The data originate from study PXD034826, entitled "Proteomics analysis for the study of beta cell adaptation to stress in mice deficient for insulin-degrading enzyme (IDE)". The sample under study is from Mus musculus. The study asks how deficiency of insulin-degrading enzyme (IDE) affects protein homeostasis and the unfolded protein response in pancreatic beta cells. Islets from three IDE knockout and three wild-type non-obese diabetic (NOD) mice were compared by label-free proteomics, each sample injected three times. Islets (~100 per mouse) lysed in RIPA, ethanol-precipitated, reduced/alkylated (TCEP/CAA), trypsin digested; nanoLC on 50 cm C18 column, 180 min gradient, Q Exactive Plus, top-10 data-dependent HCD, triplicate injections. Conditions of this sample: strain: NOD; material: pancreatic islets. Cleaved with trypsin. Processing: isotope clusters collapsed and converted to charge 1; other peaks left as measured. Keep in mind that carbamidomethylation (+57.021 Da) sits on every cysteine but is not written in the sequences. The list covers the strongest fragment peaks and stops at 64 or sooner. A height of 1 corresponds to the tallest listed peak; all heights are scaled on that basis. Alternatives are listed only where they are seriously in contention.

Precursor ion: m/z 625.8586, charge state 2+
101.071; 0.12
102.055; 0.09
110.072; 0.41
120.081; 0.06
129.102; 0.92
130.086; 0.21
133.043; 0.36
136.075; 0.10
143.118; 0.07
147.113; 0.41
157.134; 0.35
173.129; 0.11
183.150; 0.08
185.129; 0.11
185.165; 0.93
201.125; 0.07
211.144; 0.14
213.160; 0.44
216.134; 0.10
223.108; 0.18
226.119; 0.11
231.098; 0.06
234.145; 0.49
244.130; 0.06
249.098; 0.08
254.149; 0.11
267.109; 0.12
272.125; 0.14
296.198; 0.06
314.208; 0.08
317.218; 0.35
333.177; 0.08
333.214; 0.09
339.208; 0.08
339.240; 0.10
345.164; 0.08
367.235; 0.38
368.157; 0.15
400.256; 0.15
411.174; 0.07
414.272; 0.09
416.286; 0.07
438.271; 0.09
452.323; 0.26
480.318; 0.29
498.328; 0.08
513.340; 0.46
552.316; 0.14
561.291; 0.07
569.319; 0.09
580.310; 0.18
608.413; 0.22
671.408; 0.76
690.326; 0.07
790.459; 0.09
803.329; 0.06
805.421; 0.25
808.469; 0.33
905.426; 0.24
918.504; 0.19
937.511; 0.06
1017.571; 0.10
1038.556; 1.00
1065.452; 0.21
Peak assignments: 101.071 = Imm-Q, 102.055 = Imm-E, 110.072 = Imm-H, 129.102 = y1-H2O, 130.086 = y1-NH3, 147.113 = y1, 173.129 = int. VT-CO, 185.165 = a2, 201.125 = int. VT, 213.160 = b2, 216.134 = y2-H2O, 226.119 = int. PQ, 231.098 = int. TE, 234.145 = y2, 249.098 = int. EH-H2O, 267.109 = int. EH, 296.198 = b3-H2O, 314.208 = b3, 333.214 = y3, 368.157 = int. TEH, 438.271 = int. PQLV, 552.316 = a5, 569.319 = y10++, 580.310 = b5, 671.408 = y6, 790.459 = y7-H2O, 805.421 = b7, 808.469 = y7, 918.504 = b8, 937.511 = y8, 1017.571 = b9, 1038.556 = y9
Call: LVTEHPQLVSK (prob. 0.99)
Modifications: none
Calculated monoisotopic mass: 1249.7030 Da
Precursor error: -0.3 ppm
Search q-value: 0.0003
Specificity: one end was not made by the enzyme